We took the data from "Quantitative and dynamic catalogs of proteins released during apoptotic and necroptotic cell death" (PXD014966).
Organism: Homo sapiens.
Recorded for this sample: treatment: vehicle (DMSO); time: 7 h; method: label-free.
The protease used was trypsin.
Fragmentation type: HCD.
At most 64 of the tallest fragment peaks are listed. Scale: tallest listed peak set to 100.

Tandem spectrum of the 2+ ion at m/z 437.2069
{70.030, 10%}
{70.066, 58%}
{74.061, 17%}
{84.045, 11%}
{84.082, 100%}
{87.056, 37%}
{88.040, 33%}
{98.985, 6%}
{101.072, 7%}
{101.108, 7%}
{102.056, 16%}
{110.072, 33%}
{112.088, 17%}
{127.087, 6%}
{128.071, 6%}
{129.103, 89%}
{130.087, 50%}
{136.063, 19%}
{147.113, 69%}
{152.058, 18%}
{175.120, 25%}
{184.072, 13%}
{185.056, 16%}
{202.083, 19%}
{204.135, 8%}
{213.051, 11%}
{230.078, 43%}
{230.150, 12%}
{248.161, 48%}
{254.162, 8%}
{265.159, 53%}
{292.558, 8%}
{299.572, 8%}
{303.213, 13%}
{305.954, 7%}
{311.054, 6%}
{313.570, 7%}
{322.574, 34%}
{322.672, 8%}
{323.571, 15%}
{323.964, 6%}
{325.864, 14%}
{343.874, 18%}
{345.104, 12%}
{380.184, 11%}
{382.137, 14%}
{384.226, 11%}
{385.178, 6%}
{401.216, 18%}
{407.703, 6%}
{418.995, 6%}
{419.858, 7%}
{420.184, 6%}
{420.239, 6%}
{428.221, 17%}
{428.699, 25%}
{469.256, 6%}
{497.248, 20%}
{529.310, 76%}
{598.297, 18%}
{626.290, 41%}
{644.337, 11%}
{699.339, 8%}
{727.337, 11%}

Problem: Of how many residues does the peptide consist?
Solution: A total of 7 residues.

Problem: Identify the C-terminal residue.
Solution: Residue: lysine (K).

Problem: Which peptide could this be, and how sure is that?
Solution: NDDPERK
Certainty: 0.98

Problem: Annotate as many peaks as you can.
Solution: imm(P) (70.066); imm(E-H2O) (84.045); imm(K-NH3) (84.082); a1 (87.056); imm(D) (88.040); imm(K) (101.108); imm(E) (102.056); imm(R-NH3) (112.088); y1-H2O (129.103); y1-NH3 (130.087); y1 (147.113); a2 (202.083); b2-NH3 (213.051); b2 (230.078); y4^2 (265.159); y2 (303.213); y5^2 (322.672); b3 (345.104); y6^2 (380.184); precursor-NH3^2 (428.699); y4 (529.310); y5 (644.337)